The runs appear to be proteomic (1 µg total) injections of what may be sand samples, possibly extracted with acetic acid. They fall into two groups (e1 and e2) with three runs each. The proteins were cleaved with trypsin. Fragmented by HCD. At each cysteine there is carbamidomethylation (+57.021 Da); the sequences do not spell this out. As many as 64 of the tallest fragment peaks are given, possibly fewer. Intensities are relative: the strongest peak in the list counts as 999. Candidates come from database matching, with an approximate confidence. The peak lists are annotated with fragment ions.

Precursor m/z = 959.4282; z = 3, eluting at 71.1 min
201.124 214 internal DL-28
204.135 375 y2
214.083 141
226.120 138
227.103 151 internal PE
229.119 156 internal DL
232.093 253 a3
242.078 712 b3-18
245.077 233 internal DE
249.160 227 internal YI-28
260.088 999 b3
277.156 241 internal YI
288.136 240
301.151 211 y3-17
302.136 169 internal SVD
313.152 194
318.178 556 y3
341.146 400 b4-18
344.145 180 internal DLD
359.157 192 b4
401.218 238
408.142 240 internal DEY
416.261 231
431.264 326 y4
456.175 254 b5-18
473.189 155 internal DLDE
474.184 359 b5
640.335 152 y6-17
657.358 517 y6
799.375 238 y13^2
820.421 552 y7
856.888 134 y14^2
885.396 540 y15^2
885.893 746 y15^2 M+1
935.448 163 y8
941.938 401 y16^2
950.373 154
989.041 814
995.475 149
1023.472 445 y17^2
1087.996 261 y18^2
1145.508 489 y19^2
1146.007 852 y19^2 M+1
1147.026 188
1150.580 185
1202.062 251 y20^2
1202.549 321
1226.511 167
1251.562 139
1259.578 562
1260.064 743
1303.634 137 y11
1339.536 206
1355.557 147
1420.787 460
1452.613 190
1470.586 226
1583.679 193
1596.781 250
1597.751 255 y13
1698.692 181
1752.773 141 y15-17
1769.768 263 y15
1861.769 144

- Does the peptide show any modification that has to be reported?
  No, none to report.

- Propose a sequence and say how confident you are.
  DGSVDLDEYIGDMYRPDDYPELNGK
Certainty: 0.99